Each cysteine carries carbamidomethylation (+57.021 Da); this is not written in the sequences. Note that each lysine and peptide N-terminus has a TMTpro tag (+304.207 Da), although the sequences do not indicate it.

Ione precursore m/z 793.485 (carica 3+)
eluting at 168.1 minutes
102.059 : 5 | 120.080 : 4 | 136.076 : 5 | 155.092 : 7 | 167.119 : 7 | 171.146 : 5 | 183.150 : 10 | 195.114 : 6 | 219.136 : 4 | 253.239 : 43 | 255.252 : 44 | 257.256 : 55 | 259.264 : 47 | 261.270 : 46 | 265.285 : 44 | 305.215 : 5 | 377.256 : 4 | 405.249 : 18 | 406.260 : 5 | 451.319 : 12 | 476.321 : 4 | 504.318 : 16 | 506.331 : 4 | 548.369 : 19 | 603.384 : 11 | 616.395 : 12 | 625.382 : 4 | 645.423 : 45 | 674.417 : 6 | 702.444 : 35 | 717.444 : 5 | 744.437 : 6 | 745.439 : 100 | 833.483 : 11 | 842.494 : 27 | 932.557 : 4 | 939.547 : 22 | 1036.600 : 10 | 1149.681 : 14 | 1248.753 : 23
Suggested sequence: TPLEPPPIVVVVMGPPK
Conf.: 99%
Mods: only the fixed ones | Elemental formula: C100[13C]14H190N20[15N]4O27S | Calculated monoisotopic mass: 2377.4304 Da | From protein: BMS1, ribosome biogenesis factor (Bms1, G3HKS8) | Position in protein: 76-92 | Species: Cricetulus griseus | Order not fixed by the main ion series: P2-L3
Peak annotations: [(745.439, "b4"), (645.423, "y3"), (702.444, "y4"), (842.494, "b5"), (1248.753, "b9"), (939.547, "b6"), (548.369, "y2"), (405.249, "int PPPI"), (504.318, "int PPPIV"), (1149.681, "b8"), (451.319, "y1"), (616.395, "b3"), (833.483, "y5"), (603.384, "int PPPIVV"), (1036.600, "b7"), (167.119, "int PP-CO"), (195.114, "int PP"), (717.444, "a4"), (406.260, "b1"), (305.215, "whole tag"), (932.557, "y6"), (506.331, "int PPIVV")]

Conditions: The sample is from Cricetulus griseus. Conditions of this sample: run type: fraction series; strain: CHO-K1 GS; material: cells; extract: tryptic peptides, high pH reversed-phase fraction; fraction: fraction 4. The enzyme used for digestion was trypsin. Note that the instrument was timsTOF Pro.